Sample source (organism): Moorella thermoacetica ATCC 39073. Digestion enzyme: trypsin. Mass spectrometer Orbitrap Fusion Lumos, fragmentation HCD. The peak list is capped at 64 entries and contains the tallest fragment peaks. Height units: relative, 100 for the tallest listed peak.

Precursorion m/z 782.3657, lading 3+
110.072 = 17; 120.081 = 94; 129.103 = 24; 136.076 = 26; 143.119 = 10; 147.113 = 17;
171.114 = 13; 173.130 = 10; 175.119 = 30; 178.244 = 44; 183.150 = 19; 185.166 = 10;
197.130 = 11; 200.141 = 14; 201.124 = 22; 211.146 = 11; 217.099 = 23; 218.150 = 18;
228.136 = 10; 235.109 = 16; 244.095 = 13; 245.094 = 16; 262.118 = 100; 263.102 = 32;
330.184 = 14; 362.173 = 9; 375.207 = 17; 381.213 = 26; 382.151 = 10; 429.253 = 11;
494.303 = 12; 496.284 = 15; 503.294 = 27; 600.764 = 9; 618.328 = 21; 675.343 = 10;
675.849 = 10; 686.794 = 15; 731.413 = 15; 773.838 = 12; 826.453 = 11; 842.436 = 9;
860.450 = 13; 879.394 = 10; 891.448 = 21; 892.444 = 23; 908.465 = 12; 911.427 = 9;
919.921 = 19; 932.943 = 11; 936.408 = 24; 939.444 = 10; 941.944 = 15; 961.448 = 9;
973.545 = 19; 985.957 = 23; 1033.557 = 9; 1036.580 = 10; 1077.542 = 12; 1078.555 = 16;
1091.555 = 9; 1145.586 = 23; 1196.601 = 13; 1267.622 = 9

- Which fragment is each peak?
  [(262.118, "b2"), (120.081, "immonium F"), (381.213, "y3"), (136.076, "immonium Y"), (129.103, "y1-H2O"), (936.408, "y16++"), (892.444, "y8-NH3 iso1"), (985.957, "y17++"), (201.124, "y2-NH3"), (891.448, "y8-NH3"), (218.150, "y2"), (147.113, "y1"), (375.207, "b3"), (235.109, "int YA"), (245.094, "b2-NH3"), (200.141, "y2-H2O"), (1196.601, "y10"), (908.465, "y8"), (494.303, "y4"), (879.394, "y15++"), (1036.580, "y9"), (228.136, "int NI"), (1267.622, "y11")]

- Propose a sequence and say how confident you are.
  FNIVNDMDEAC[Carbamidomethyl]KDADIIYAK
Certainty: very high, 99%

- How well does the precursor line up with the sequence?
  Computed m/z 782.3645, giving +1.6 ppm error.